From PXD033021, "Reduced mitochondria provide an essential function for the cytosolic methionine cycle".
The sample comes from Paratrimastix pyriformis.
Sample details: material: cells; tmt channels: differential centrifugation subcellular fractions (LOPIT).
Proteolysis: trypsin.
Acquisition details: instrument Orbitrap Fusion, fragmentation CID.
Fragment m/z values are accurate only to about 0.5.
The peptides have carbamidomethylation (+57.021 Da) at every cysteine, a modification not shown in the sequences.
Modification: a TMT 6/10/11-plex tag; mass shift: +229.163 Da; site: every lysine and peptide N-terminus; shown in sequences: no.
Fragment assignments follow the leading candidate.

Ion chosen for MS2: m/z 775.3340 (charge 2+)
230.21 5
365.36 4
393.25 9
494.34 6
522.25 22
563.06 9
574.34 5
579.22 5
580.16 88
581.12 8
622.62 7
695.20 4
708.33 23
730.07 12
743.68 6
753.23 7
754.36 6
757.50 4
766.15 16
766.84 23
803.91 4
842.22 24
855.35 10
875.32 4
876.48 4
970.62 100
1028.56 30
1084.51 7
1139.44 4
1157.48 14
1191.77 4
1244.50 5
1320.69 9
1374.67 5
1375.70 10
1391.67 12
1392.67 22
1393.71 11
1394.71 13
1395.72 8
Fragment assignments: 580.16 -> y(4), 695.20 -> y(5) +D, 842.22 -> y(6) +F, 1028.56 -> y(8) +GE, 1157.48 -> y(9) +E, 393.25 -> b(1) +Y, 522.25 -> b(2) +E, 708.33 -> b(4) +GE, 855.35 -> b(5) +F, 970.62 -> b(6) +D, 1084.51 -> b(7) +N, 1244.50 -> b(8) +C, 1375.70 -> b(9) +M, 1139.44 -> y(9)-H2O, 365.36 -> a(1), 494.34 -> a(2), 766.15 -> precursor-H2O++, 581.12 -> y(4) isotope
Match: YEGEFDNCMR
Posterior probability: 99%
Runners-up: -
Modifications: only the fixed ones
Elemental formula: C62[13C]4H97N16[15N]O22S2
Theoretical neutral mass: 1548.6540 Da
Mass error: -0.4 ppm
Matched intensity: 68%
Source protein: MORN repeat protein (PAPYR_3777, A0ABQ8ULJ1)
Protein positions: 294-303
Organism: Paratrimastix pyriformis
Precursor neutral mass: 1548.653 Da
Order not shown by the fragments: G3-E4